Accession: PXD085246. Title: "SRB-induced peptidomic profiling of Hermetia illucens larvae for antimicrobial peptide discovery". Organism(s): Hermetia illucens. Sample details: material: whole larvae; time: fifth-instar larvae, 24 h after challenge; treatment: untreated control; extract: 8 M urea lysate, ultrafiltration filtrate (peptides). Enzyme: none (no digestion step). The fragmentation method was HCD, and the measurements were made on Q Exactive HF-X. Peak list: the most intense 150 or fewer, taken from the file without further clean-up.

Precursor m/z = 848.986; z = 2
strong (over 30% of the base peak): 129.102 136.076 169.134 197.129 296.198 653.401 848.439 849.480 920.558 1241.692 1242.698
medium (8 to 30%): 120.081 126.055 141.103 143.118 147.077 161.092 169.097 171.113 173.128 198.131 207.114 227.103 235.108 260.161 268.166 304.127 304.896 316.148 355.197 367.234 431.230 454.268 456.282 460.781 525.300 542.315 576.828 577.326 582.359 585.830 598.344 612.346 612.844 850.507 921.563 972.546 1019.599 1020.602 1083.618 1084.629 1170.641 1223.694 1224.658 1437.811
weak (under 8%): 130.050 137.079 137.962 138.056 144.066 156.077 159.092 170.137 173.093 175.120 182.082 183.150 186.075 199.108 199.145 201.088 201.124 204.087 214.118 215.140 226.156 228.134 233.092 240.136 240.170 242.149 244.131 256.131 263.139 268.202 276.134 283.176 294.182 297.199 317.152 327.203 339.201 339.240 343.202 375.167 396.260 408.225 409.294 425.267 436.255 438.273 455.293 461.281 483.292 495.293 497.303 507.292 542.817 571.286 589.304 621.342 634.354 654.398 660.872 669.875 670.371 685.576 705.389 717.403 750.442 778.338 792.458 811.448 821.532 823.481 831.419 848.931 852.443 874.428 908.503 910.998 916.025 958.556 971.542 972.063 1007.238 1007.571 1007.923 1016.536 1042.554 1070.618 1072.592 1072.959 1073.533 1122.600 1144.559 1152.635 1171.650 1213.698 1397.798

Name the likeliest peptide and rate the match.
KPSGLVAPVAYSAPVVAA (0.99)

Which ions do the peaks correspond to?
1241.692 → b13
136.076 → immonium Y
296.198 → int. PVV
1242.698 → b13 isotope
920.558 → b10
653.401 → b7
456.282 → y5
268.166 → int. VAP
367.234 → int. VAPV
576.828 → b12-H2O++
612.346 → b13-H2O++
1223.694 → b13-H2O
577.326 → b12-H2O++ isotope
1083.618 → b11
612.844 → b13-H2O++ isotope
355.197 → int. PSGL
525.300 → int. PSGLVA
1437.811 → b15
454.268 → int. PSGLV
585.830 → b12++
260.161 → y3
1170.641 → b12
582.359 → b6
161.092 → y2
460.781 → b10++
1224.658 → b13-NH3
542.315 → b11++
921.563 → b10 isotope
1084.629 → b11 isotope
431.230 → int. PVAY
669.875 → b14++
1213.698 → a13
1171.650 → b12 isotope
339.201 → int. APVA
1152.635 → b12-H2O
670.371 → b14++ isotope
226.156 → b2
461.281 → b10++ isotope
750.442 → b8
137.079 → immonium Y isotope
297.199 → int. PVV isotope
483.292 → b5
256.131 → int. SAP
660.872 → b14-H2O++
425.267 → b9++
542.817 → b11++ isotope
621.342 → b13++
242.149 → y3-H2O

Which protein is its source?
Cuticle protein 16.5 (HERILL_LOCUS5714, A0A7R8YRH0), residues 18 to 35.

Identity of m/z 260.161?
m/z 260.161 is labelled y3, which refers to the last 3 residues (VAA), charge 1+.

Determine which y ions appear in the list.
y2, y3 and y5.